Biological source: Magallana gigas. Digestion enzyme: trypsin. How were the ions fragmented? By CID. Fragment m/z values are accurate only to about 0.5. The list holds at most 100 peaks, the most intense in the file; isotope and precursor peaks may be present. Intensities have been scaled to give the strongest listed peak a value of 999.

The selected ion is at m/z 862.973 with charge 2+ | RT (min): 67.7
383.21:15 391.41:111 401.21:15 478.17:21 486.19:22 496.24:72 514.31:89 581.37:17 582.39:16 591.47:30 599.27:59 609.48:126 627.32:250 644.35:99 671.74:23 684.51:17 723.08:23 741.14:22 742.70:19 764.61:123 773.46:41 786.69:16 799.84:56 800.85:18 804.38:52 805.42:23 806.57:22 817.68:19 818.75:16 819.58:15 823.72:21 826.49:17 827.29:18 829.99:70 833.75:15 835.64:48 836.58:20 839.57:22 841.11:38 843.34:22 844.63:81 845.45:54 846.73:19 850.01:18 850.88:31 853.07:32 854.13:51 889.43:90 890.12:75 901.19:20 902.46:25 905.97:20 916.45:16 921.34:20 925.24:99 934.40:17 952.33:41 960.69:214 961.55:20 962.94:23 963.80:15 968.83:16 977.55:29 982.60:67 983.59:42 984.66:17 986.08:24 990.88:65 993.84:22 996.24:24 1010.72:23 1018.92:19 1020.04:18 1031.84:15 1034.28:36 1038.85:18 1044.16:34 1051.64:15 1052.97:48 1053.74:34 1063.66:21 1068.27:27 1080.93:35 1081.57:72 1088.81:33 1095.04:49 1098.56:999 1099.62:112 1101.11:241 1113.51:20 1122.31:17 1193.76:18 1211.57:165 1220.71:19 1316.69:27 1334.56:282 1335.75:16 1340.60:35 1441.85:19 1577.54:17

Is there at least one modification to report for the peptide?
None to report.

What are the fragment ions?
1098.56 y10, 1334.56 b13, 627.32 b6, 1211.57 y11, 609.48 b6-H2O, 1099.62 y10 isotope, 391.41 y3, 644.35 y6, 514.31 b5, 496.24 b5-H2O, 599.27 a6, 854.13 precursor-H2O++, 773.46 y7, 1340.60 y12, 1316.69 b13-H2O, 902.46 y8, 486.19 a5, 1063.66 b10-H2O, 1335.75 b13 isotope

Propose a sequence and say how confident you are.
IGITEIPVEEPGVPFK
Est. probability: 0.90
Competing matches: none